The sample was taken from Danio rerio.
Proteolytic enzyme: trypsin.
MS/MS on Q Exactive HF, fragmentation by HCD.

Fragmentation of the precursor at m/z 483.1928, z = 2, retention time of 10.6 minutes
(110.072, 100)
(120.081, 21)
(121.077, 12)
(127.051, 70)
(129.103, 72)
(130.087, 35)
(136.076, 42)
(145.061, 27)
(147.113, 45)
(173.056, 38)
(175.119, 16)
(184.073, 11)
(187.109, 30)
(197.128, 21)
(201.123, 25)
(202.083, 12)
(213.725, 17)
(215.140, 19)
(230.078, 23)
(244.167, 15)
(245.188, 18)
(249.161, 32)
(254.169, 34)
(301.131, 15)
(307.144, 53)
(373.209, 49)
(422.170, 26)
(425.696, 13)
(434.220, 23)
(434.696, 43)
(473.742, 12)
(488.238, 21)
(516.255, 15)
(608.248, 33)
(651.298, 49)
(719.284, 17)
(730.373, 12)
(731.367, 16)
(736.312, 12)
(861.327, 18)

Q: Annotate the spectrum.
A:
- 147.11: y1 +K
- 307.14: y2 +C(cam)
- 422.17: y3 +D
- 608.25: y4 +W
- 736.31: y5 +Q
- 230.08: b2 +ND
- 129.10: y1-H2O
- 130.09: y1-NH3
- 719.28: y5-NH3
- 202.08: a2

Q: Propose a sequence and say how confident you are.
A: NDQWDC(cam)K
Estimated confidence: very strong, 99%

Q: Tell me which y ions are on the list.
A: y1, y2, y3, y4 and y5.

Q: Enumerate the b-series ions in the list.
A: b2.

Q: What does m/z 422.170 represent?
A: m/z 422.170 represents y3, namely the last 3 residues (DCK), charge 1+.